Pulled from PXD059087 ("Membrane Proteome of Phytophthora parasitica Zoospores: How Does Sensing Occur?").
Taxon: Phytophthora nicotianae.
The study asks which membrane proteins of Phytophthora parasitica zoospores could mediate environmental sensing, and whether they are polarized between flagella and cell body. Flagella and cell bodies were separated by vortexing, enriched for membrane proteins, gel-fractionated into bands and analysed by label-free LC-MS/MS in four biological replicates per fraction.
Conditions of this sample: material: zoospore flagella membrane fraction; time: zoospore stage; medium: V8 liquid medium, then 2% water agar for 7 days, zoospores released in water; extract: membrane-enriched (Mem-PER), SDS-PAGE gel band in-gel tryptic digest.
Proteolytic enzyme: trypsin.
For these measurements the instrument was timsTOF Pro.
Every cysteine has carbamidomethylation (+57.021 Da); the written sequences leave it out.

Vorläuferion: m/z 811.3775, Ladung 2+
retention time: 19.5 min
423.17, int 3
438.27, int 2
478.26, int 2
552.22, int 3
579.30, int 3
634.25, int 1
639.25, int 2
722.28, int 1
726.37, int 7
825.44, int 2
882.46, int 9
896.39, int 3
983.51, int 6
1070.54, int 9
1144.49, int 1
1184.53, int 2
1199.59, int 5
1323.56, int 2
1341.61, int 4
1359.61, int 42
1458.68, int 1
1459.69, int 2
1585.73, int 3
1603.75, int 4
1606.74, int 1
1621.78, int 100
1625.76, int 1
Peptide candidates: {"YVCESTGVFTTTEK": "99%"}
Modified residues: only the fixed ones
Elemental formula: C70H108N16O26S
Calculated monoisotopic mass: 1620.7341 Da
Precursor mass error: +3.9 ppm
Share of listed intensity explained: 47%
Peptide ends: one end was not made by the enzyme
Interpreted peaks: b3 (423.17); y4 (478.26); b4 (552.22); y5 (579.30); b5 (639.25); b6-18 (722.28); y6 (726.37); y7 (825.44); y8 (882.46); b8 (896.39); y9 (983.51); y10 (1070.54); b10 (1144.49); y11 (1199.59); y12-18 (1341.61); y12 (1359.61); y13 (1458.68); y13 13C (1459.69)